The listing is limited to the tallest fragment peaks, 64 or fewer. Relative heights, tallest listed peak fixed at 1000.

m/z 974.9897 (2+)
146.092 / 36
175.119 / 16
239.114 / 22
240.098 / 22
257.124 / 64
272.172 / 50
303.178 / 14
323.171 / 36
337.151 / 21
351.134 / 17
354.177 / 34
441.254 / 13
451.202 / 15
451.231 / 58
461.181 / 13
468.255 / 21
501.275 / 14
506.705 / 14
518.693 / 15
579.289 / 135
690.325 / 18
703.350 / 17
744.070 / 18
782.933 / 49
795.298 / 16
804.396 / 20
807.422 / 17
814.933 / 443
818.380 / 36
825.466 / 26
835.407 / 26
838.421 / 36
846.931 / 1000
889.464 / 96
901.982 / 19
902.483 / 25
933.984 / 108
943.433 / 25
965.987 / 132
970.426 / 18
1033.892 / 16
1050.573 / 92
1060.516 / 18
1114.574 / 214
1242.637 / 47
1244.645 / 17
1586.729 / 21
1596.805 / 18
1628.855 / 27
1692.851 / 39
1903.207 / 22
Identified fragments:
175.119	y1
272.172	y2
889.464	y7
1114.574	y9
1242.637	y10
1692.851	y14
846.931	y14^2
257.124	b2
354.177	b3
451.231	b4
579.289	b5
835.407	b7
1060.516	b9
825.466	y7-CH4SO
1050.573	y9-CH4SO
1628.855	y14-CH4SO
814.933	y14-CH4SO^2
838.421	y14-NH3^2
239.114	b2-H2O
240.098	b2-NH3
337.151	b3-NH3
690.325	b6-NH3
818.380	b7-NH3
965.987	precursor-H2O^2
323.171	int(QPP)
Peptide call: QQPPQQQPQPM(ox)LIM(ox)PR
Certainty: 99%
Competing matches: none
Modifications: oxidation on M11 and oxidation on M14; Molecular formula: C83H137N25O25S2; Calculated monoisotopic mass: 1947.9659 Da; Share of listed intensity explained: 82%; Bond coverage: 9 of 15; Order taken from the database: P8-Q9, P10-M14

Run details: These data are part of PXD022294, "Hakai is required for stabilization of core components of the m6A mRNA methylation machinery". The sample originates from Drosophila melanogaster. Proteins were digested with trypsin. The peptide ions were fragmented by HCD; the mass spectrometer was Q Exactive Plus.